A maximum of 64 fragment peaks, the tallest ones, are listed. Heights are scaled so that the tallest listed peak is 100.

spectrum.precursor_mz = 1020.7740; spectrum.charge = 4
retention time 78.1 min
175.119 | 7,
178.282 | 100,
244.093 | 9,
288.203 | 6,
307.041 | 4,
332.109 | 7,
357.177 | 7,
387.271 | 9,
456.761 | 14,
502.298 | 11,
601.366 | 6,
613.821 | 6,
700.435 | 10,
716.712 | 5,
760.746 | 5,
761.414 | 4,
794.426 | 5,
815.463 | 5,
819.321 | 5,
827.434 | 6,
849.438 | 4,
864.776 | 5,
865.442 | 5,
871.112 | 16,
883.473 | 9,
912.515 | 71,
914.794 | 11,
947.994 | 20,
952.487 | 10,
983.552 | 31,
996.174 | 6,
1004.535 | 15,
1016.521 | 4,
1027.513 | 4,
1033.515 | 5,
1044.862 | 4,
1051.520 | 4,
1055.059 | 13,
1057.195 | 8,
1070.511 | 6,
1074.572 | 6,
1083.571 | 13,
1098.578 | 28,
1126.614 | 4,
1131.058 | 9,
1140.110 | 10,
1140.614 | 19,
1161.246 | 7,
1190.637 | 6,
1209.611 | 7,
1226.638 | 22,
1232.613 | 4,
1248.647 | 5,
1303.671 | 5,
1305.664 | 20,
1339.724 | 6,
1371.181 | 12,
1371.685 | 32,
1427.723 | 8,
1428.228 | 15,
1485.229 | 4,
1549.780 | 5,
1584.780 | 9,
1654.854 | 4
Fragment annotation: {"175.119": "y1+", "288.203": "y2+", "387.271": "y3+", "502.298": "y4+", "601.366": "y5+", "700.435": "y6+", "815.463": "y7+", "912.515": "y8+", "456.761": "y8++", "983.552": "y9+", "1098.578": "y10+", "1226.638": "y11+", "613.821": "y11++", "1339.724": "y12+", "1070.511": "b9+", "883.473": "b16++", "947.994": "b17++", "1004.535": "b18++", "1055.059": "b19++", "1083.571": "b20++", "1140.110": "b21++", "1190.637": "b22++", "1305.664": "b24++", "1371.181": "b25++", "1427.723": "b26++", "1584.780": "b29++", "1209.611": "y11-NH3+", "1074.572": "b20-H2O++", "1016.521": "p-NH3++++", "244.093": "int QD", "332.109": "int TDD", "357.177": "int LQD", "1140.614": "b21++ iso1", "1371.685": "b25++ iso1", "1428.228": "b26++ iso1"}
Possible identities:
1. FEAFANPHRPLSATIIELTGITDDMLQDAPDVVDVIR (prob. 99%)
Modified residues: none
Error: -0.1 ppm
Explained intensity: 64%
Bond coverage: 21 of 36
Source protein: DNA polymerase III PolC-type (polC, P13267)
Location: 455-491
Observed mass: 4079.067 Da
Order not fixed by the main ion series: F1-R9, P10-I16

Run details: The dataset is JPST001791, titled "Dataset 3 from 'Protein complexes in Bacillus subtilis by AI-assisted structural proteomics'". The biological material was derived from Bacillus subtilis subsp. subtilis str. 168. Sample details: strain: 168; material: cells, soluble proteome; treatment: in-cell crosslinking with DSSO; extract: crosslinked peptides enriched by cation exchange and size exclusion chromatography. Proteins were proteolysed with trypsin. The instrument in this experiment was Orbitrap Fusion Lumos.